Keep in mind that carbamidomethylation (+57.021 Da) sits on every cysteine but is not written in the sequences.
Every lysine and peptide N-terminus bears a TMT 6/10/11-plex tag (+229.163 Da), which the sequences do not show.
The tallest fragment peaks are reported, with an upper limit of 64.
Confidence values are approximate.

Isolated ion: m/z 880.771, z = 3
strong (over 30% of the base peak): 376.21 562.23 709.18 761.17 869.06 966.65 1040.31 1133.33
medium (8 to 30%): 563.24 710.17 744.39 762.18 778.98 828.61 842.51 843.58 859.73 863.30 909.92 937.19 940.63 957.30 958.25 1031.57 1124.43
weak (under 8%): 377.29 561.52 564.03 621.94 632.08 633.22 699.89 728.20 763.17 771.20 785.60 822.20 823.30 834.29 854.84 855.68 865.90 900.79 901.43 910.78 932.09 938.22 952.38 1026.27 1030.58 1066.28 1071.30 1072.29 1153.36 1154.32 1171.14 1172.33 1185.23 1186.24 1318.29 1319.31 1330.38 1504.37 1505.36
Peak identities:
376.21 → y1
377.29 → y1 M+1
562.23 → y2
563.24 → y2 M+1
632.08 → b3
633.22 → b3 M+1
699.89 → y10^2
709.18 → y3
710.17 → y3 M+1
728.20 → y11^2
744.39 → b12^2
761.17 → b4
762.18 → b4 M+1
778.98 → b13-H2O^2
822.20 → y4
842.51 → y13^2
900.79 → b15-H2O^2
909.92 → b15^2
937.19 → y5
938.22 → y5 M+1
940.63 → y15^2
957.30 → b6
958.25 → b6 M+1
966.65 → b16^2
1040.31 → b17^2
1066.28 → y6
1071.30 → b7
1124.43 → b18-H2O^2 or b18-NH3^2
1133.33 → b18^2
1153.36 → y7
1185.23 → b8
1186.24 → b8 M+1
Suggested sequence: ESWEPVNNGSGTSEDLFWK, confident
Chemical formula: C113[13C]8H176N26[15N]2O38
Theoretical neutral mass: 2639.2909 Da
Intensity explained: 73%
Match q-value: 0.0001
Source protein: Ca2+-dependent secretion activator (Cadps, A0A286YE00)
Taxon: Mus musculus
Precursor neutral mass: 2639.291 Da
Residues the ladder does not order: E1-W3, P5-V6, S10-T12

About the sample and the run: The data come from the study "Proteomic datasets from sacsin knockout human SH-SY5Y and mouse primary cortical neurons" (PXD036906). The sample was prepared from Mus musculus. Proteins were digested with trypsin. Spectra were acquired by CID fragmentation. MS2 resolution: low (0.5 m/z tolerance).